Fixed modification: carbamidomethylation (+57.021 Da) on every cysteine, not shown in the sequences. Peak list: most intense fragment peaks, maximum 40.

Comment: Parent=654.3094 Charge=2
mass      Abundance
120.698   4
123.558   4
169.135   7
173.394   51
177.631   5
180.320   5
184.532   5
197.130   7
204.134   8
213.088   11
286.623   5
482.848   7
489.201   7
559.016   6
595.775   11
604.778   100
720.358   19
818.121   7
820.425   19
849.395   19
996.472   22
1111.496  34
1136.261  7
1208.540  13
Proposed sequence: VPDFEADTTQGK (prob. 99%)
Modified residues: none
Chemical formula: C56H86N14O22
Theoretical neutral mass: 1306.6041 Da
Share of listed intensity explained: 67%
Protein match: Alkyl hydroperoxide reductase subunit C (FEAC_13370, A0A0D8FU90)
Location: 8-19
Protein's organism: Ferrimicrobium acidiphilum
Precursor neutral mass: 1306.604 Da
Peptide ends: one end was not made by the enzyme
Order taken from the database: A6-Q10, G11-K12
Peak labels: 604.778 [y11(2+)], 1111.496 [y10], 996.472 [y9], 720.358 [y7], 849.395 [y8], 1208.540 [y11], 213.088 [PD internal], 595.775 [y11-18(2+)], 204.134 [y2], 489.201 [PDFE internal], 197.130 [b2], 169.135 [a2]

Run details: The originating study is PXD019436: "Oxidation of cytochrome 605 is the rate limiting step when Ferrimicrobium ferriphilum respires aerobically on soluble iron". Sample organism: Ferrimicrobium acidiphilum DSM 19497. Recorded for this sample: run type: fraction series; strain: DSM 19497; material: cells; fraction: basic reverse phase fraction 03. Protein cleavage by trypsin. The peptide ions were fragmented by HCD; the mass spectrometer was Orbitrap Fusion.